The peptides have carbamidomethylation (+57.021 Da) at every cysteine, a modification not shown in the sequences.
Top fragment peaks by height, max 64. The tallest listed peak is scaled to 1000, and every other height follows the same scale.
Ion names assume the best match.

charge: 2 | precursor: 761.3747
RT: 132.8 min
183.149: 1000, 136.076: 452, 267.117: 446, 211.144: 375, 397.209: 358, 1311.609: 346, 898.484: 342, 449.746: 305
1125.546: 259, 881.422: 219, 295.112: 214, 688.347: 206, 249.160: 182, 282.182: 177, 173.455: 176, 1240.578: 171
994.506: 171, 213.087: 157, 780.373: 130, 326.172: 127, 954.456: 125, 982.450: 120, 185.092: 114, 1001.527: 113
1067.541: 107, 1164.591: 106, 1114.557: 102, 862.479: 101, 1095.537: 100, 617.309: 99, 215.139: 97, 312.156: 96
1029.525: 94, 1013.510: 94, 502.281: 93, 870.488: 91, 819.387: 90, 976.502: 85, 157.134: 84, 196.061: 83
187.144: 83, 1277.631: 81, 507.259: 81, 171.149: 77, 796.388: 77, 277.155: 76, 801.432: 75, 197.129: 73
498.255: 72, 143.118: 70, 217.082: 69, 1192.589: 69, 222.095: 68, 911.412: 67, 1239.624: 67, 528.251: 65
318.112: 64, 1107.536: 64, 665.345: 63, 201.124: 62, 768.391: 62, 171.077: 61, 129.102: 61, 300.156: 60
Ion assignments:
136.08  immonium Y
267.12  a2
282.18  int(PIA)
295.11  b2
300.16  int(IAD)
318.11  int(ADM)
326.17  int(DPI)
397.21  int(DPIA)
449.75  y8 2+
498.26  y9-H2O 2+
502.28  y4
507.26  y9 2+
528.25  int(PIADM)
617.31  y5
688.35  y6
801.43  y7
898.48  y8
1013.51  y9
1114.56  y10
Sequence: MYLTDPIADMLT(-h2o)R - 80%
Neutral mass: 1520.735 Da

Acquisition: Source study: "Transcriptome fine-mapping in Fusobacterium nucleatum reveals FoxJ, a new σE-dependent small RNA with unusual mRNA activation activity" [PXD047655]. Species sampled: Fusobacterium nucleatum subsp. nucleatum ATCC 23726. The sample: strain: ATCC 23726; material: cells; genome: NZ_CP028109.1. The digesting enzyme was trypsin. Measured on Orbitrap Fusion (HCD).